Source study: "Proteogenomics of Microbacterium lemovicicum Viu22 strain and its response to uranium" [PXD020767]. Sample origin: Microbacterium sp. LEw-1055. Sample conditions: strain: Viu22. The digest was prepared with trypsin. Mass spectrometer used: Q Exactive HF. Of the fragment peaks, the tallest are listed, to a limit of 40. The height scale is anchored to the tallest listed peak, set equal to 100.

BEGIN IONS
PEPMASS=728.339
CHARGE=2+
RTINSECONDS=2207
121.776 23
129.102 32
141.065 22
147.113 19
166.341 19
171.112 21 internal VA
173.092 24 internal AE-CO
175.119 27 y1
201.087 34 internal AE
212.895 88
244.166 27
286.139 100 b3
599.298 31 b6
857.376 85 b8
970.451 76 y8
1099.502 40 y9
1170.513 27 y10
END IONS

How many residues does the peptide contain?
Residue count: 13.

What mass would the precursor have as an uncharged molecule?
(m/z − 1.00728) × 2 = 1454.663 Da.

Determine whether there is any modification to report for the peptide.
No modifications to list.

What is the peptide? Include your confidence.
ADVAELEETGHER, 98%

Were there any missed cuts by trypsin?
None present.

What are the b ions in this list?
b3, b6 and b8.

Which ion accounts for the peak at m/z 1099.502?
Ion: y9. m/z: 1099.502. Corresponds to the last 9 residues (ELEETGHER), charge 1+.

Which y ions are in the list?
y1, y8, y9 and y10.